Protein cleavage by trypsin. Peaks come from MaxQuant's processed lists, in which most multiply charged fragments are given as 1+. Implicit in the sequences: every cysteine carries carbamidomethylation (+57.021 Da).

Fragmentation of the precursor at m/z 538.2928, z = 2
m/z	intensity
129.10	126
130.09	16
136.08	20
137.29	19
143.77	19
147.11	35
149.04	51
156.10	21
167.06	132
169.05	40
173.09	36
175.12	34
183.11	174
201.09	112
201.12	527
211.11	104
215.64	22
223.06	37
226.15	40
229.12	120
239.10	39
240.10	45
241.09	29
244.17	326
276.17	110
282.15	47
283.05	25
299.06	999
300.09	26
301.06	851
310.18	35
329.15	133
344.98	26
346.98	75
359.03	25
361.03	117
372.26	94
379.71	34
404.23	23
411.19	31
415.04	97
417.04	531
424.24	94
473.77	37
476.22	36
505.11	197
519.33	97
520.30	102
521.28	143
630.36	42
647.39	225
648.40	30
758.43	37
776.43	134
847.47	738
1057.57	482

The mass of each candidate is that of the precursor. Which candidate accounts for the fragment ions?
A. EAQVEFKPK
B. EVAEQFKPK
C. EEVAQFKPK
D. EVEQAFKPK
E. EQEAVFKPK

It's B: EVAEQFKPK. The number of matched b and y ions is 7 for A, 10 for B, 6 for C, 8 for D and 5 for E.

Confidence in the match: confident
What each peak is: 129.10 is y1-18, 130.09 is y1-17, 147.11 is y1, 201.12 is a2, 211.11 is b2-18, 226.15 is y2-18, 229.12 is b2, 244.17 is y2, 282.15 is b3-18, 329.15 is internal-AEQ, 372.26 is y3, 379.71 is y6-18^2, 404.23 is internal-QFK, 411.19 is b4-18, 424.24 is y7^2, 473.77 is y8^2, 476.22 is internal-AEQF, 519.33 is y4, 630.36 is y5-17, 647.39 is y5, 758.43 is y6-18, 776.43 is y6, 847.47 is y7